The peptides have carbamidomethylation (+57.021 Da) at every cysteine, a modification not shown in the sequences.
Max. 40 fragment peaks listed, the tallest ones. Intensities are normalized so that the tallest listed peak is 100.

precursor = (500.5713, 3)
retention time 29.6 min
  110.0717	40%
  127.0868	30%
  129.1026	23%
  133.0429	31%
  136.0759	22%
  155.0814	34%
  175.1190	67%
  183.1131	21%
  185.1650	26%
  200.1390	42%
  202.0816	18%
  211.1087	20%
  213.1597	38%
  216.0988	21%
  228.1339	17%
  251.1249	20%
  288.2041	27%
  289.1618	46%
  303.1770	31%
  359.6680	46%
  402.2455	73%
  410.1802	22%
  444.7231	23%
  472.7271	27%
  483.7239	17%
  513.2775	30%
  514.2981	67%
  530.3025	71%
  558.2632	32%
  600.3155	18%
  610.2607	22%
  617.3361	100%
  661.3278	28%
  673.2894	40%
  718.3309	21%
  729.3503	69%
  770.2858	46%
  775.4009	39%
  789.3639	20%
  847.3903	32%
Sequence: SNAHAECLSQVQR, 0.99
PTMs: only the fixed ones; Calculated mass: 1498.6947 Da; Error: -1.7 ppm; Matched intensity: 40%; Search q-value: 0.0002; Residues whose order the peaks leave open: S1-N2, A3-H4, A5-E6
Peak assignments:
- imm(H), 110.07
- imm(C(cam)), 133.04
- y1, 175.12
- b2, 202.08
- y2, 303.18
- y3, 402.25
- b4, 410.18
- y4-NH3, 513.28
- y4, 530.30
- y5-NH3, 600.32
- b6, 610.26
- y5, 617.34
- b7, 770.29

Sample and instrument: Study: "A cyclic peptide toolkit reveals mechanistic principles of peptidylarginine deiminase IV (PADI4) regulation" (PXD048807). The sample was sourced from Mus musculus. Sample conditions: strain: E14 mouse embryonic stem cells; material: cell lysate; genotype: stable expression of human PADI4; extract: cyclic peptide pull-down. Digested with trypsin. Setup: Q Exactive, HCD.